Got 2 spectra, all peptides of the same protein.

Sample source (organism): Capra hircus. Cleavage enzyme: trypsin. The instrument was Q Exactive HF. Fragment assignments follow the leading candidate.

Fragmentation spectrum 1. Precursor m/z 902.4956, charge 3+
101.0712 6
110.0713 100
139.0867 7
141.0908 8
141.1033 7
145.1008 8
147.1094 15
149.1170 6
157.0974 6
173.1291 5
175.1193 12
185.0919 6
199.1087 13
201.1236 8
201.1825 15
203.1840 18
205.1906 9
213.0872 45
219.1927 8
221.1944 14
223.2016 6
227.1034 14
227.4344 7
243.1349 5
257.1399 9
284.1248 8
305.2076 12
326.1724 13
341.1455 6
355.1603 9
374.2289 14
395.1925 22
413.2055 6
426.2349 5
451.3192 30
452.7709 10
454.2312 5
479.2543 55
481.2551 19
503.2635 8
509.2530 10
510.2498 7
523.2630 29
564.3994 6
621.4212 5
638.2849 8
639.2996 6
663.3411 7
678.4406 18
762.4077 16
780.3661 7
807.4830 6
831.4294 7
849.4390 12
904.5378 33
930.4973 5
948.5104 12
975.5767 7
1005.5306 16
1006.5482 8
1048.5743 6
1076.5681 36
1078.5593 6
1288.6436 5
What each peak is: y1 (451.3192), y2 (564.3994), y3 (621.4212), y4 (678.4406), y5 (807.4830), y6 (904.5378), y6++ (452.7709), y7 (975.5767), b1 (479.2543), b3 (663.3411), b4 (762.4077), b5 (849.4390), b6 (948.5104), b7 (1005.5306), b8 (1076.5681), b10 (1288.6436), b5-H2O (831.4294), b6-H2O (930.4973), a8 (1048.5743), int(APD) (284.1248), int(PDL) (326.1724), int(GAPD) (341.1455), int(APEG) (355.1603), int(PEGGI) (454.2312)
Possible identities:
- [iTRAQ8plex]-C[Propionamide]PSVSVGAPDLSLEAPEGGIK[iTRAQ8plex] (0.90)

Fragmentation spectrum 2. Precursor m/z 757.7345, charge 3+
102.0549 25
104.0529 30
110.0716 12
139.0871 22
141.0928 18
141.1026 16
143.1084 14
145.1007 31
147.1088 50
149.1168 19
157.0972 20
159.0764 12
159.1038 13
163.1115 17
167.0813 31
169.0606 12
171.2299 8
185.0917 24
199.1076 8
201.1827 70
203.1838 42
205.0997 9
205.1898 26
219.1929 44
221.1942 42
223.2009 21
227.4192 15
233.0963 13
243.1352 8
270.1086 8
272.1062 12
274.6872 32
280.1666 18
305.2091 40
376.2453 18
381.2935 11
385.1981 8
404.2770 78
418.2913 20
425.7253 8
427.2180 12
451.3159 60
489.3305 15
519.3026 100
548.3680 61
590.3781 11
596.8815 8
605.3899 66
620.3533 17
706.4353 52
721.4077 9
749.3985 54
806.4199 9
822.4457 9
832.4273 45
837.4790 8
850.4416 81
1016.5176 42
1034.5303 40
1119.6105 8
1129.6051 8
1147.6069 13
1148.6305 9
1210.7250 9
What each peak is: y1 (451.3159), y2 (548.3680), y2++ (274.6872), y3 (605.3899), y4 (706.4353), y5 (837.4790), b1 (404.2770), b2 (519.3026), b3 (620.3533), b4 (749.3985), b5 (850.4416), b7 (1034.5303), b8 (1147.6069), b5-H2O (832.4273), b7-H2O (1016.5176), b8-H2O (1129.6051), a5 (822.4457), a8 (1119.6105), int(PS-CO) (157.0972), int(GT) (159.0764), int(PS-H2O) (167.0813), int(PS) (185.0917), int(TP) (199.1076), int(TM-CO) (205.0997), int(TM) (233.0963), int(PSLE) (427.2180), E immonium (102.0549), M immonium (104.0529), whole tag (305.2091)
Possible identities:
- [iTRAQ8plex]-VN[Deamidated]TETPSLEGTMTGPK[iTRAQ8plex] (0.99)

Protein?
AHNAK nucleoprotein (AHNAK, A0A452EQJ4).